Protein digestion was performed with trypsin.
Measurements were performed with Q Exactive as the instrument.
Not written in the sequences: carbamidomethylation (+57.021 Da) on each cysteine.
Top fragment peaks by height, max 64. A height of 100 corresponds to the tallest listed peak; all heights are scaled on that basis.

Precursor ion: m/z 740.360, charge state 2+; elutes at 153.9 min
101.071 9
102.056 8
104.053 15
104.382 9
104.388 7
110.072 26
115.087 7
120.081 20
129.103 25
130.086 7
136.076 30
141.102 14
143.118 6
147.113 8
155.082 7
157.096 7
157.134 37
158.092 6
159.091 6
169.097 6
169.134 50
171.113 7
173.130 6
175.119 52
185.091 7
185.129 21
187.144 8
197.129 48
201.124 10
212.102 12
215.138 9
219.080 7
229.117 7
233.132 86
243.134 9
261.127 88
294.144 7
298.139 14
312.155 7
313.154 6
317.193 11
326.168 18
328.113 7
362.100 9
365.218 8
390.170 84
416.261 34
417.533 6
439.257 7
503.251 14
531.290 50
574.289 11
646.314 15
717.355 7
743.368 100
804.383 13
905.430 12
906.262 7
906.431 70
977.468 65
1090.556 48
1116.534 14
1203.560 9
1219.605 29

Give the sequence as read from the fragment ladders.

At charge 2+, a precursor m/z of 740.360 gives a neutral mass of 1478.705 Da.

From a start of water plus a proton (19.018), the y ions read from the C-terminal end:
y1 175.119: +156.101 = R
y3 317.193: +142.074 = tentatively A + A
y4 416.261: +99.068 = V
y5 531.290: +115.029 = D
y6 646.314: +115.024 = D
y7 743.368: +97.054 = P
y8 906.431: +163.063 = Y
y9 977.468: +71.037 = A
y10 1090.556: +113.088 = L/I
y11 1219.605: +129.049 = E
MH+ exceeds the last y ion by 260.11, corresponding to a gap that fits L/I + M(+15.99), or P + Y (order open)

b series from the N-terminal end, starting value H+ (1.007):
b2 261.127: +260.120 = a gap that fits L/I + M(+15.99), or P + Y (order open)
b3 390.170: +129.043 = E
b4 503.251: +113.081 = L/I
b5 574.289: +71.038 = A

The steps fix (260.120 Da)ELAYPDDV(142.074 Da)R, where a mass stands for residues that they leave open. L is written for L/I.

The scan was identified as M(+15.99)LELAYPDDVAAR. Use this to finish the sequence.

260.120 = M(+15.99)L (calculated 260.119)
142.074 = AA (calculated 142.074)
Its calculated mass is 1478.708 Da, and the precursor gives 1478.705.

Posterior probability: 0.99
Ion assignments: y7 (743.368); b2 (261.127); a2 (233.132); b3 (390.170); y8 (906.431); y9 (977.468); y1 (175.119); y5 (531.290); b2-CH4SO (197.129); y10 (1090.556); internal LA-CO (157.134); y4 (416.261); immonium Y (136.076); y11 (1219.605); internal LA (185.129); b3-CH4SO (326.168); y6 (646.314); immonium M (104.053); b4 (503.251); y3 (317.193); b5 (574.289); internal LE-CO (215.138); internal LE (243.134); immonium E (102.056); internal PDD (328.113); b4-CH4SO (439.257); internal VA (171.113); internal VA-CO (143.118); y1-NH3 (158.092)